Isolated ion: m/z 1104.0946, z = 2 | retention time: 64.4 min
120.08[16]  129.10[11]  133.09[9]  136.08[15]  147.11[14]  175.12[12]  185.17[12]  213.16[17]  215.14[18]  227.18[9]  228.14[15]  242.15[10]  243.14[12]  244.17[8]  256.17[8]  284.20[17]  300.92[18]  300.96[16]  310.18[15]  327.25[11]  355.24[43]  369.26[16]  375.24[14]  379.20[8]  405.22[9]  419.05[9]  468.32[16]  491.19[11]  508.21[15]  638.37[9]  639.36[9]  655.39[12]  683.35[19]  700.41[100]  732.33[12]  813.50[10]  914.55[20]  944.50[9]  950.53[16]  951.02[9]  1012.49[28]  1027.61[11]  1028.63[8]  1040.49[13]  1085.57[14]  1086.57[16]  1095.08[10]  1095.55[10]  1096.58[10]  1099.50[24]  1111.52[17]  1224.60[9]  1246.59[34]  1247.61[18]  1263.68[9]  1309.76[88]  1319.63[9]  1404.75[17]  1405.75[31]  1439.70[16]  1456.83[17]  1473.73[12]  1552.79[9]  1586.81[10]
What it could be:
  QVVSQLLSQLADQNPFEYK - 0.90
Chemical formula: C99H155N25O32
Precursor mass error: +21.6 ppm
Explained intensity: 19%
Bond coverage: 9 of 18
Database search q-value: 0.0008
From protein: tRNA(Ile)-lysidine synthase (tilS, A0AAW9JWH2)
Position in protein: 270-288
Protein's organism: Carnobacterium maltaromaticum
Observed mass: 2206.175 Da
Residues whose order the peaks leave open: Q1-V2, V3-L6, S8-Q9, D12-N14, P15-E17
Fragment ions:
- 120.08: immonium F
- 129.10: y1-H2O+
- 136.08: immonium Y
- 147.11: y1+
- 228.14: b2+
- 310.18: y2+
- 638.37: b6-NH3+
- 655.39: b6+
- 683.35: y5+
- 1040.49: y8+
- 1095.08: precursor-H2O++
- 1111.52: y9+
- 1224.60: y10+
- 1439.70: y12+
- 1552.79: y13+

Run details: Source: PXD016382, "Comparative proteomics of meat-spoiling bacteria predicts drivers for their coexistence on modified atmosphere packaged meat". The sample: material: bacterial cells; medium: meat simulation medium; time: exponential growth phase. Enzyme: trypsin. Acquisition: HCD on Q Exactive HF-X.